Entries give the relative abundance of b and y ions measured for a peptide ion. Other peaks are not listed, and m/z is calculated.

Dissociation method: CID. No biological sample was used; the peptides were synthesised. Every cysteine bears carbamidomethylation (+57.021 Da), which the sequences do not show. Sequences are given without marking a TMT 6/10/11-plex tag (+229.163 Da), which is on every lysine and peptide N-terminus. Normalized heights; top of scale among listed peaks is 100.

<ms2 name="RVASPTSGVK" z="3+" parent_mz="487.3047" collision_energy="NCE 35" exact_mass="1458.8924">
<msms>
<pt MZ="188.642" RelativeIntensity="5" assignment="y1 2+"/>
<pt MZ="193.639" RelativeIntensity="4" assignment="b1 2+"/>
<pt MZ="243.174" RelativeIntensity="2" assignment="b2 2+"/>
<pt MZ="266.686" RelativeIntensity="2" assignment="y3 2+"/>
<pt MZ="278.692" RelativeIntensity="5" assignment="b3 2+"/>
<pt MZ="310.202" RelativeIntensity="3" assignment="y4 2+"/>
<pt MZ="322.208" RelativeIntensity="20" assignment="b4 2+"/>
<pt MZ="360.726" RelativeIntensity="1" assignment="y5 2+"/>
<pt MZ="370.734" RelativeIntensity="8" assignment="b5 2+"/>
<pt MZ="376.276" RelativeIntensity="96" assignment="y1"/>
<pt MZ="386.271" RelativeIntensity="11" assignment="b1"/>
<pt MZ="409.253" RelativeIntensity="30" assignment="y6 2+"/>
<pt MZ="421.258" RelativeIntensity="33" assignment="b6 2+"/>
<pt MZ="452.769" RelativeIntensity="11" assignment="y7 2+"/>
<pt MZ="464.774" RelativeIntensity="59" assignment="b7 2+"/>
<pt MZ="475.344" RelativeIntensity="100" assignment="y2"/>
<pt MZ="493.285" RelativeIntensity="17" assignment="b8 2+"/>
<pt MZ="532.366" RelativeIntensity="44" assignment="y3"/>
<pt MZ="537.821" RelativeIntensity="3" assignment="y9 2+"/>
<pt MZ="542.819" RelativeIntensity="34" assignment="b9 2+"/>
<pt MZ="556.377" RelativeIntensity="6" assignment="b3"/>
<pt MZ="619.398" RelativeIntensity="56" assignment="y4"/>
<pt MZ="643.409" RelativeIntensity="29" assignment="b4"/>
<pt MZ="720.445" RelativeIntensity="13" assignment="y5"/>
<pt MZ="817.498" RelativeIntensity="15" assignment="y6"/>
<pt MZ="841.509" RelativeIntensity="4" assignment="b6"/>
<pt MZ="904.530" RelativeIntensity="1" assignment="y7"/>
<pt MZ="928.541" RelativeIntensity="2" assignment="b7"/>
<pt MZ="985.563" RelativeIntensity="3" assignment="b8"/>
<pt MZ="1084.631" RelativeIntensity="2" assignment="b9"/>
</msms>
</ms2>

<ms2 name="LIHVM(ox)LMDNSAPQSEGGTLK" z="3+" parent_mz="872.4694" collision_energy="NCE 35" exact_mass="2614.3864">
<msms>
<pt MZ="297.202" RelativeIntensity="2" assignment="b3 2+"/>
<pt MZ="343.254" RelativeIntensity="3" assignment="b1"/>
<pt MZ="346.736" RelativeIntensity="2" assignment="b4 2+"/>
<pt MZ="376.276" RelativeIntensity="20" assignment="y1"/>
<pt MZ="420.254" RelativeIntensity="8" assignment="b5 2+"/>
<pt MZ="456.338" RelativeIntensity="4" assignment="b2"/>
<pt MZ="476.796" RelativeIntensity="16" assignment="b6 2+"/>
<pt MZ="489.360" RelativeIntensity="14" assignment="y2"/>
<pt MZ="524.795" RelativeIntensity="1" assignment="y8 2+"/>
<pt MZ="542.316" RelativeIntensity="8" assignment="b7 2+"/>
<pt MZ="573.322" RelativeIntensity="61" assignment="y9 2+"/>
<pt MZ="590.407" RelativeIntensity="8" assignment="y3"/>
<pt MZ="593.397" RelativeIntensity="7" assignment="b3"/>
<pt MZ="599.830" RelativeIntensity="14" assignment="b8 2+"/>
<pt MZ="608.840" RelativeIntensity="9" assignment="y10 2+"/>
<pt MZ="647.429" RelativeIntensity="14" assignment="y4"/>
<pt MZ="652.356" RelativeIntensity="2" assignment="y11 2+"/>
<pt MZ="656.851" RelativeIntensity="21" assignment="b9 2+"/>
<pt MZ="692.466" RelativeIntensity="13" assignment="b4"/>
<pt MZ="700.367" RelativeIntensity="33" assignment="b10 2+"/>
<pt MZ="704.450" RelativeIntensity="53" assignment="y5"/>
<pt MZ="709.378" RelativeIntensity="3" assignment="y12 2+"/>
<pt MZ="735.886" RelativeIntensity="40" assignment="b11 2+"/>
<pt MZ="766.891" RelativeIntensity="4" assignment="y13 2+"/>
<pt MZ="784.412" RelativeIntensity="4" assignment="b12 2+"/>
<pt MZ="832.412" RelativeIntensity="4" assignment="y14 2+"/>
<pt MZ="833.493" RelativeIntensity="18" assignment="y6"/>
<pt MZ="839.501" RelativeIntensity="27" assignment="b5"/>
<pt MZ="848.442" RelativeIntensity="18" assignment="b13 2+"/>
<pt MZ="888.954" RelativeIntensity="2" assignment="y15 2+"/>
<pt MZ="891.958" RelativeIntensity="4" assignment="b14 2+"/>
<pt MZ="920.525" RelativeIntensity="32" assignment="y7"/>
<pt MZ="952.585" RelativeIntensity="5" assignment="b6"/>
<pt MZ="956.479" RelativeIntensity="32" assignment="b15 2+"/>
<pt MZ="962.471" RelativeIntensity="2" assignment="y16 2+"/>
<pt MZ="984.990" RelativeIntensity="12" assignment="b16 2+"/>
<pt MZ="1013.500" RelativeIntensity="8" assignment="b17 2+"/>
<pt MZ="1048.584" RelativeIntensity="4" assignment="y8"/>
<pt MZ="1064.024" RelativeIntensity="13" assignment="b18 2+"/>
<pt MZ="1080.535" RelativeIntensity="2" assignment="y18 2+"/>
<pt MZ="1083.626" RelativeIntensity="5" assignment="b7"/>
<pt MZ="1120.566" RelativeIntensity="18" assignment="b19 2+"/>
<pt MZ="1137.077" RelativeIntensity="1" assignment="y19 2+"/>
<pt MZ="1145.636" RelativeIntensity="100" assignment="y9"/>
<pt MZ="1198.653" RelativeIntensity="7" assignment="b8"/>
<pt MZ="1216.673" RelativeIntensity="9" assignment="y10"/>
<pt MZ="1303.706" RelativeIntensity="3" assignment="y11"/>
<pt MZ="1312.695" RelativeIntensity="3" assignment="b9"/>
<pt MZ="1399.728" RelativeIntensity="5" assignment="b10"/>
<pt MZ="1417.748" RelativeIntensity="3" assignment="y12"/>
<pt MZ="1470.765" RelativeIntensity="38" assignment="b11"/>
<pt MZ="1532.775" RelativeIntensity="2" assignment="y13"/>
</msms>
</ms2>

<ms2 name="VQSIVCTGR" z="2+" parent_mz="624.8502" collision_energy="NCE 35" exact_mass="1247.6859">
<msms>
<pt MZ="232.140" RelativeIntensity="3" assignment="y2"/>
<pt MZ="329.239" RelativeIntensity="46" assignment="b1"/>
<pt MZ="333.188" RelativeIntensity="7" assignment="y3"/>
<pt MZ="457.297" RelativeIntensity="31" assignment="b2"/>
<pt MZ="493.219" RelativeIntensity="14" assignment="y4"/>
<pt MZ="544.329" RelativeIntensity="33" assignment="b3"/>
<pt MZ="592.287" RelativeIntensity="31" assignment="y5"/>
<pt MZ="657.413" RelativeIntensity="64" assignment="b4"/>
<pt MZ="705.371" RelativeIntensity="16" assignment="y6"/>
<pt MZ="756.482" RelativeIntensity="83" assignment="b5"/>
<pt MZ="792.403" RelativeIntensity="51" assignment="y7"/>
<pt MZ="916.512" RelativeIntensity="31" assignment="b6"/>
<pt MZ="920.462" RelativeIntensity="100" assignment="y8"/>
<pt MZ="1017.560" RelativeIntensity="11" assignment="b7"/>
<pt MZ="1074.582" RelativeIntensity="17" assignment="b8"/>
</msms>
</ms2>

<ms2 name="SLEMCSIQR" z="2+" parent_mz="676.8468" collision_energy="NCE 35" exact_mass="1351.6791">
<msms>
<pt MZ="252.150" RelativeIntensity="1" assignment="y4 2+"/>
<pt MZ="303.178" RelativeIntensity="4" assignment="y2"/>
<pt MZ="317.202" RelativeIntensity="31" assignment="b1"/>
<pt MZ="416.262" RelativeIntensity="7" assignment="y3"/>
<pt MZ="430.286" RelativeIntensity="25" assignment="b2"/>
<pt MZ="462.207" RelativeIntensity="1" assignment="y7 2+"/>
<pt MZ="503.294" RelativeIntensity="15" assignment="y4"/>
<pt MZ="559.329" RelativeIntensity="100" assignment="b3"/>
<pt MZ="690.369" RelativeIntensity="28" assignment="b4"/>
<pt MZ="794.365" RelativeIntensity="90" assignment="y6"/>
<pt MZ="850.400" RelativeIntensity="33" assignment="b5"/>
<pt MZ="923.407" RelativeIntensity="43" assignment="y7"/>
<pt MZ="937.432" RelativeIntensity="67" assignment="b6"/>
<pt MZ="1036.491" RelativeIntensity="36" assignment="y8"/>
<pt MZ="1050.516" RelativeIntensity="36" assignment="b7"/>
<pt MZ="1178.575" RelativeIntensity="42" assignment="b8"/>
</msms>
</ms2>

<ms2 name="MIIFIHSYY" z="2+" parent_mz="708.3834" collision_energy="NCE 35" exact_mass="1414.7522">
<msms>
<pt MZ="345.145" RelativeIntensity="1" assignment="y2"/>
<pt MZ="361.211" RelativeIntensity="2" assignment="b1"/>
<pt MZ="432.177" RelativeIntensity="1" assignment="y3"/>
<pt MZ="474.295" RelativeIntensity="5" assignment="b2"/>
<pt MZ="492.799" RelativeIntensity="66" assignment="b6 2+"/>
<pt MZ="536.315" RelativeIntensity="100" assignment="b7 2+"/>
<pt MZ="569.235" RelativeIntensity="16" assignment="y4"/>
<pt MZ="587.379" RelativeIntensity="10" assignment="b3"/>
<pt MZ="617.846" RelativeIntensity="32" assignment="b8 2+"/>
<pt MZ="682.320" RelativeIntensity="3" assignment="y5"/>
<pt MZ="734.447" RelativeIntensity="32" assignment="b4"/>
<pt MZ="829.388" RelativeIntensity="2" assignment="y6"/>
<pt MZ="847.531" RelativeIntensity="80" assignment="b5"/>
<pt MZ="942.472" RelativeIntensity="1" assignment="y7"/>
<pt MZ="984.590" RelativeIntensity="12" assignment="b6"/>
<pt MZ="1071.622" RelativeIntensity="2" assignment="b7"/>
</msms>
</ms2>

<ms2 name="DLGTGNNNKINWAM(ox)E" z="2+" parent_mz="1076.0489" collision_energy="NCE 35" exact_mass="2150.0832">
<msms>
<pt MZ="345.197" RelativeIntensity="27" assignment="b1"/>
<pt MZ="458.281" RelativeIntensity="13" assignment="b2"/>
<pt MZ="515.303" RelativeIntensity="7" assignment="b3"/>
<pt MZ="616.350" RelativeIntensity="7" assignment="b4"/>
<pt MZ="673.372" RelativeIntensity="7" assignment="b5"/>
<pt MZ="686.883" RelativeIntensity="20" assignment="b9 2+"/>
<pt MZ="743.425" RelativeIntensity="33" assignment="b10 2+"/>
<pt MZ="787.415" RelativeIntensity="13" assignment="b6"/>
<pt MZ="800.446" RelativeIntensity="60" assignment="b11 2+"/>
<pt MZ="893.486" RelativeIntensity="67" assignment="b12 2+"/>
<pt MZ="901.458" RelativeIntensity="13" assignment="b7"/>
<pt MZ="929.005" RelativeIntensity="100" assignment="b13 2+"/>
<pt MZ="1002.522" RelativeIntensity="27" assignment="b14 2+"/>
<pt MZ="1015.501" RelativeIntensity="13" assignment="b8"/>
<pt MZ="1372.759" RelativeIntensity="13" assignment="b9"/>
<pt MZ="1485.843" RelativeIntensity="20" assignment="b10"/>
<pt MZ="1599.885" RelativeIntensity="7" assignment="b11"/>
<pt MZ="1806.901" RelativeIntensity="7" assignment="y14"/>
</msms>
</ms2>

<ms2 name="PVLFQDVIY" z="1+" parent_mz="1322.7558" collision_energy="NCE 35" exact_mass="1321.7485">
<msms>
<pt MZ="426.291" RelativeIntensity="5" assignment="b2"/>
<pt MZ="539.375" RelativeIntensity="10" assignment="b3"/>
<pt MZ="686.444" RelativeIntensity="11" assignment="b4"/>
<pt MZ="814.502" RelativeIntensity="12" assignment="b5"/>
<pt MZ="929.529" RelativeIntensity="69" assignment="b6"/>
<pt MZ="1028.598" RelativeIntensity="69" assignment="b7"/>
<pt MZ="1141.682" RelativeIntensity="100" assignment="b8"/>
</msms>
</ms2>